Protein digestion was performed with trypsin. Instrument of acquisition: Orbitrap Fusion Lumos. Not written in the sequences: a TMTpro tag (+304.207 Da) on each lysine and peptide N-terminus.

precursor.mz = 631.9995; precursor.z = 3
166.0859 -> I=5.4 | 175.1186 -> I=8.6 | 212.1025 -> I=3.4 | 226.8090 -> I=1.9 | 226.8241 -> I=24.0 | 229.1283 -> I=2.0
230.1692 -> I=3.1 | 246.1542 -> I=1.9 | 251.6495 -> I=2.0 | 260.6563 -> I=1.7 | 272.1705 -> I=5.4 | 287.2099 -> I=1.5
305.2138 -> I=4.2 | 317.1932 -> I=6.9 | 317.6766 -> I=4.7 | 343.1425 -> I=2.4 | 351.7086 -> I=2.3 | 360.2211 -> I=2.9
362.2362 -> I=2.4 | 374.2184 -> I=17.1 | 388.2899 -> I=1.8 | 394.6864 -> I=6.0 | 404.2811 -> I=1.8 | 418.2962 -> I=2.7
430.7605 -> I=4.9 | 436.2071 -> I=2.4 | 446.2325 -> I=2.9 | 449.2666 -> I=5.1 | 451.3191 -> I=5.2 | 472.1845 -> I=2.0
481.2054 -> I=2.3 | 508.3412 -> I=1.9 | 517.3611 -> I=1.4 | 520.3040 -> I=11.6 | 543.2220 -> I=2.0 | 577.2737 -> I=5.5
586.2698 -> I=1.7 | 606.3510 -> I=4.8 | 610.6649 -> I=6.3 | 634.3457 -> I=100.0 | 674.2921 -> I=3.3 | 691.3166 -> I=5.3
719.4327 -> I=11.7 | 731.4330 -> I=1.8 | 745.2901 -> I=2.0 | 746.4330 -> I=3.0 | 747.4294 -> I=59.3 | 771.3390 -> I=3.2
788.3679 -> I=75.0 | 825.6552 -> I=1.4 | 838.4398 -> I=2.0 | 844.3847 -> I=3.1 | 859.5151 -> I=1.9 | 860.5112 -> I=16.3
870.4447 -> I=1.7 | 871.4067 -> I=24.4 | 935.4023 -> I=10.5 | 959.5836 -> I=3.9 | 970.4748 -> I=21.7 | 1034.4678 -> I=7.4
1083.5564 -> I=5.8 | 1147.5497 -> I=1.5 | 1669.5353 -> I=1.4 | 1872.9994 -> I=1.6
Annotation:
  175.1186 y(1) +R
  246.1542 y(2) +A
  317.1932 y(3) +A
  446.2325 y(4) +E
  577.2737 y(5) +M
  691.3166 y(6) +N
  788.3679 y(7) +P
  394.6864 y(7)++
  935.4023 y(8) +M(+15.99)
  1034.4678 y(9) +V
  1147.5497 y(10) +L
  362.2362 b(1) +G
  449.2666 b(2) +S
  520.3040 b(3) +A
  634.3457 b(4) +N
  747.4294 b(5) +I
  860.5112 b(6) +L
  959.5836 b(7) +V
  229.1283 y(2)-NH3
  674.2921 y(6)-NH3
  771.3390 y(7)-NH3
  871.4067 y(8)-CH4SO
  970.4748 y(9)-CH4SO
  1083.5564 y(10)-CH4SO
  606.3510 a(4)
  719.4327 a(5)
  610.6649 prec-CH4SO+++
  212.1025 internal-PN
  343.1425 internal-PNM
  472.1845 internal-PNME
  543.2220 internal-PNMEA
  305.2138 cleaved tag
ID: GSANILVM(+15.99)PNMEAAR, confident, 99%
Bonds covered: 14 of 14 | Order not shown by the fragments: none